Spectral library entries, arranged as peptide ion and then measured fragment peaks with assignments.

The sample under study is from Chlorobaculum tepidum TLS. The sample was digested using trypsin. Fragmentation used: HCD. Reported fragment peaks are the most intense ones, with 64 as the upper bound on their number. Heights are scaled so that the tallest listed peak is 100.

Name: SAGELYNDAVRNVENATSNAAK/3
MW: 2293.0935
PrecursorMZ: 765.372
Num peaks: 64
181.0611 9
187.0711 46
202.0818 17
216.0978 40 b3
218.1497 31 y2
228.1338 9
243.1339 9
249.1596 100
277.1545 47
287.1704 13
289.1870 17 y3
300.1552 21 internal-GEL
315.1662 17
317.1455 19 a4
327.1302 16 b4-H2O
345.1409 22 b4
354.1772 9
360.9491 8
372.1881 11
397.1445 8
397.2552 26
403.2287 8 y4
458.2255 9 b5
478.2302 9
490.2623 12 y5
510.2302 18
569.3038 26
591.3106 17 y6
601.3306 9
621.2897 8 b6
623.3133 9
627.3519 12
630.3249 9
638.3288 8
656.3361 44
662.3484 9 y7
671.1861 8
680.3345 15
722.8784 27 y14^2
748.3110 11
769.4210 74
776.3881 19 y8
780.3929 11 y15^2
780.8958 11 y15^2 isotope
789.4290 10
793.4226 18
801.6263 9
828.9025 10 y16-NH3^2
837.4114 32 y16^2
882.4997 17
905.4330 11 y9
910.4276 14 y17-NH3^2
918.9436 50 y17^2
939.5251 97
975.4849 34 y18^2
994.4982 10
1052.6105 12
1061.4916 13
1068.5178 17 y20^2
1069.0214 29 y20^2 isotope
1107.5717 12
1109.6282 22
1166.6505 32
1253.6843 95
Match confidence: confident, 99%

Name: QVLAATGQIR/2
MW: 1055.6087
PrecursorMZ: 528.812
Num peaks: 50
182.1288 31
183.1128 19
185.1283 4 internal-LA
185.1650 2
186.0872 2 internal-GQ
200.1286 1
200.1394 41 a2
200.1504 1
210.1237 20 b2-H2O
211.1079 4 b2-NH3
228.1343 19 b2
256.1655 2 internal-LAA
271.1765 3 y2-NH3
287.1344 1 internal-TGQ
287.6677 1 y5^2
288.2030 2 y2
296.1969 3
323.2079 10 b3-H2O
324.1920 24 b3-NH3
332.7873 1
341.2180 7 b3
349.7009 3 y7-H2O^2
394.2447 5 b4-H2O
395.2292 8 b4-NH3
406.2435 2 y8-H2O^2
429.2083 1
456.2590 1 y4-NH3
465.2794 2 b5-H2O
466.2668 2 b5-NH3
473.2827 16 y4
473.3184 1
510.8029 2
519.8062 25 p-H2O^2
557.3047 2 y5-NH3
574.2784 1
574.3304 35 y5
614.3851 3
627.3568 3 y6-H2O
645.3674 57 y6
698.3918 2 y7-H2O
716.4043 68 y7
785.4578 1
811.4797 2 y8-H2O
812.4590 2 y8-NH3
829.4876 100 y8
839.4767 1
879.2589 1
928.5563 6 y9
960.2810 1
991.5256 1
Match confidence: confident, 99%

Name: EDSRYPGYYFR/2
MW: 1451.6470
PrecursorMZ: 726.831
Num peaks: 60
185.8117 2
190.0970 5
202.1181 3
206.0603 2
227.0660 3 b2-H2O
227.1133 13
227.1753 2
234.1430 2
242.1523 2
244.1402 4 internal-SR
245.0770 4 b2
263.1352 2
280.9639 2
283.1436 4 internal-YF-CO
287.1486 2
305.1609 9 y2-NH3
311.1382 2 internal-YF
318.1449 5 internal-YPG
320.0288 2
322.1874 4 y2
342.1397 2
379.2079 2
388.2185 17
390.1752 2
401.6982 3 y6^2
438.1977 2
453.1735 5
460.2131 3 a4
471.1814 2 b4-NH3
473.1041 2
475.5293 2
486.2567 3
488.2099 9 b4
501.3044 2
561.2795 4 y8^2
595.7919 6 y9-H2O^2
604.7958 100 y9^2
623.2746 3
662.3071 6 y10^2
663.3459 6
693.3112 2
705.3348 6 y5
717.8254 10 p-H2O^2
802.3879 46 y6
805.3439 3 b7
859.4130 3
860.4038 3
887.3997 6
941.4202 3
965.4503 20 y7
968.4081 8 b8
1006.4778 4
1034.4740 3
1052.4928 2
1103.4806 6 a9
1131.4703 4 b9
1192.5496 3
1250.5518 4
1251.5524 5
1296.5786 3
Match confidence: confident, 99%